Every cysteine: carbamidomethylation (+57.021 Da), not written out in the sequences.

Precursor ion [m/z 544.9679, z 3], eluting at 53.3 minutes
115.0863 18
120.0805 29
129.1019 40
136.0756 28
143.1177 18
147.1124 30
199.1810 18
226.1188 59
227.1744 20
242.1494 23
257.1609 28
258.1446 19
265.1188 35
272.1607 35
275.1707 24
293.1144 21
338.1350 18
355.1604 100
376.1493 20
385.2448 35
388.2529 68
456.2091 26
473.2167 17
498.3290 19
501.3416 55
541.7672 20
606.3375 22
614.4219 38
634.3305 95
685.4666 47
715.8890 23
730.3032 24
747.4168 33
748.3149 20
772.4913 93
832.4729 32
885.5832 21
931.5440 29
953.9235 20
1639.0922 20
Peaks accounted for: y1-18 (129.10) | imm Y (136.08) | y1 (147.11) | int(II-28) (199.18) | int(PQ) (226.12) | int(II) (227.17) | int(LQ) (242.15) | y2-18 (257.16) | y2-17 (258.14) | a2 (265.12) | int(ISA) (272.16) | y2 (275.17) | b2 (293.11) | int(PQE) (355.16) | b3-18 (376.15) | int(ISAI) (385.24) | y3 (388.25) | int(TPQE) (456.21) | y4 (501.34) | y5 (614.42) | y6 (685.47) | b6-18 (730.30) | b6 (748.31) | y7 (772.49) | y8 (885.58)
Call: EYTPQEISAIILQK
P(correct): 99%
Also possible: none found
Modified residues: none
Monoisotopic mass: 1631.8770 Da
Matched intensity: 69%
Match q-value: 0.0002
Protein match: Chaperone protein DnaK (dnaK, E6MK02)
Organism: Pseudoramibacter alactolyticus
Stretches of unproven order: E1-Y2, T3-E6

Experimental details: Species in the dataset: Anaerostipes caccae and Pseudoramibacter alactolyticus. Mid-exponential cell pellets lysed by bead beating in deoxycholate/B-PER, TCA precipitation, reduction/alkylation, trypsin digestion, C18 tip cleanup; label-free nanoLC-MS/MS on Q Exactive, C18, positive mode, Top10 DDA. Conditions of this sample: material: cells; time: mid-exponential phase. Peptides were produced with trypsin as the protease. Run on Q Exactive, fragmented with HCD.